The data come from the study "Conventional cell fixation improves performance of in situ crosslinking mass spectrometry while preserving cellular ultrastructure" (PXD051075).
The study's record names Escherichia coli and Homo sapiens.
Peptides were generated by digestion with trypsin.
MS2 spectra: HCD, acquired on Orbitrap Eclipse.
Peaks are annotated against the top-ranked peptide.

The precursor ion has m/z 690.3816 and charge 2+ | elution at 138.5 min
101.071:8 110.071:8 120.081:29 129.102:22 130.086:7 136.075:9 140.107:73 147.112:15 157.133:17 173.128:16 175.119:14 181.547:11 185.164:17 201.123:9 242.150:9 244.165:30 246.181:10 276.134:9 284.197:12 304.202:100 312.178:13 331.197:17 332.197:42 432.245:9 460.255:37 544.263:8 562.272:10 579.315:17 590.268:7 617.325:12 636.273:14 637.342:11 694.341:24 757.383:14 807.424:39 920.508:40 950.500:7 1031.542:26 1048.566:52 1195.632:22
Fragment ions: y1 at 147.11; y2 at 244.17; y3 at 331.20; y4 at 432.25; y5 at 579.32; y6 at 694.34; y7 at 807.42; y8 at 920.51; y9 at 1048.57; y10 at 1195.63; b2 at 332.20; b3 at 460.26; b10++ at 617.33; y1-H2O at 129.10; y1-NH3 at 130.09; a1 at 157.13; a2 at 304.20; internal-QI at 242.15; internal-FQ at 276.13; Q immonium at 101.07; F immonium at 120.08
First choice: K(prop)FQILDFTSPK
Posterior probability: 90%
Error: -0.7 ppm
Matched intensity: 66%
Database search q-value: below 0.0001
From protein: Large ribosomal subunit protein uL1m (MRPL1, Q9BYD6)
Position in protein: 108-118
Organism: Homo sapiens
Neutral mass: 1378.749 Da